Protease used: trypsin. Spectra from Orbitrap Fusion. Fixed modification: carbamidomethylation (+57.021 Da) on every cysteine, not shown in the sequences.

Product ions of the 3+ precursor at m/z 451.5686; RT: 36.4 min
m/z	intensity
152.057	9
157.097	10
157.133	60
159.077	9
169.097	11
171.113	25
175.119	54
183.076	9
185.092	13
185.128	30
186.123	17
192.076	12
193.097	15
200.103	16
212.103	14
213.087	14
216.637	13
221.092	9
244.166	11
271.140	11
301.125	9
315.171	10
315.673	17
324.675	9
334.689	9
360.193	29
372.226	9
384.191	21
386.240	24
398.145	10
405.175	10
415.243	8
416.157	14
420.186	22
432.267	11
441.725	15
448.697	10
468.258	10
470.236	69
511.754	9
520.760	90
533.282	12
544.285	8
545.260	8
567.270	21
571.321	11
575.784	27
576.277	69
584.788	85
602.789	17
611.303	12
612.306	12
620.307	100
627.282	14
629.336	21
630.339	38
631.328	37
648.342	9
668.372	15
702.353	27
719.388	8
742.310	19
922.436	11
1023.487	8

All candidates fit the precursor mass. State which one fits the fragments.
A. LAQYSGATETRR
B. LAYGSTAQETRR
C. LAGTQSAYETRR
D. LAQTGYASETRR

(D)
Ion types: b and y; matched: 7 for A, 6 for B, 8 for C and 12 for D.

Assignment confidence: 0.99
Peak labels: 157.13 (a2) | 159.08 (internal TG) | 175.12 (y1) | 185.13 (b2) | 193.10 (internal GY-CO) | 200.10 (internal AQ) | 216.64 (y3++) | 221.09 (internal GY) | 315.67 (y5-H2O++) | 324.68 (y5++) | 360.19 (y6++) | 415.24 (y3-NH3) | 432.27 (y3) | 441.73 (y7++) | 470.24 (y8++) | 511.75 (y9-H2O++) | 520.76 (y9++) | 544.29 (y4-NH3) | 575.78 (y10-H2O++) | 576.28 (y10-NH3++) | 584.79 (y10++) | 611.30 (y11-H2O++) | 620.31 (y11++) | 648.34 (y5) | 702.35 (y6-NH3) | 922.44 (y8-NH3) | 1023.49 (y9-NH3)